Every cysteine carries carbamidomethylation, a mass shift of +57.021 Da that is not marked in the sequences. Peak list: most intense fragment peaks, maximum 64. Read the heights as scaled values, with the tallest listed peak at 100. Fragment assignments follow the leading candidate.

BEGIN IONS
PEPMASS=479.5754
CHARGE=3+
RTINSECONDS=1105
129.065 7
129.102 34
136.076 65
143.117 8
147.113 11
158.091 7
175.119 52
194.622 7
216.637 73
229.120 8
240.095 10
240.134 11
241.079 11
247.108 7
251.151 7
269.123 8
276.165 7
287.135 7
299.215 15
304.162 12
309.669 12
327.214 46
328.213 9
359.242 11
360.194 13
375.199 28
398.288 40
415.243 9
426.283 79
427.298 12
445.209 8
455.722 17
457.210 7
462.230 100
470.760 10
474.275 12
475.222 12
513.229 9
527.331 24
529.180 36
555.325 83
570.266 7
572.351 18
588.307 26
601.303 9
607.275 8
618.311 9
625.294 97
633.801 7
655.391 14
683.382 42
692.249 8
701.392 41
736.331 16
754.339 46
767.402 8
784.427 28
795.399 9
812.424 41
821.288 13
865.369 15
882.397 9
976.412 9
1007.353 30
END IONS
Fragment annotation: 175.119 (y1); 304.162 (y2); 375.199 (y3); 462.230 (y4); 625.294 (y5); 754.339 (y6); 882.397 (y7); 327.214 (b3); 426.283 (b4); 555.325 (b5); 683.382 (b6); 812.424 (b7); 158.091 (y1-NH3); 287.135 (y2-NH3); 445.209 (y4-NH3); 736.331 (y6-H2O); 865.369 (y7-NH3); 795.399 (b7-NH3); 398.288 (a4); 527.331 (a5); 655.391 (a6); 784.427 (a7); 229.120 (VE internal); 136.076 (immonium Y)
Putative IDs:
- RAVVEQEYSAER	near certain
Formula: C60H97N19O22
Precursor mass error: -0.8 ppm
Measured neutral mass: 1435.704 Da
Order not fixed by the main ion series: R1-V3

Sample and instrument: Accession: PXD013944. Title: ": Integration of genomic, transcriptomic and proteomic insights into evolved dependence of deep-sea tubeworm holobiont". Conditions of this sample: organism: Paraescarpia echinospica with endosymbiont; material: trophosome; setting: deep-sea cold seep. Protein digestion was performed with trypsin. The instrument used was LTQ Orbitrap.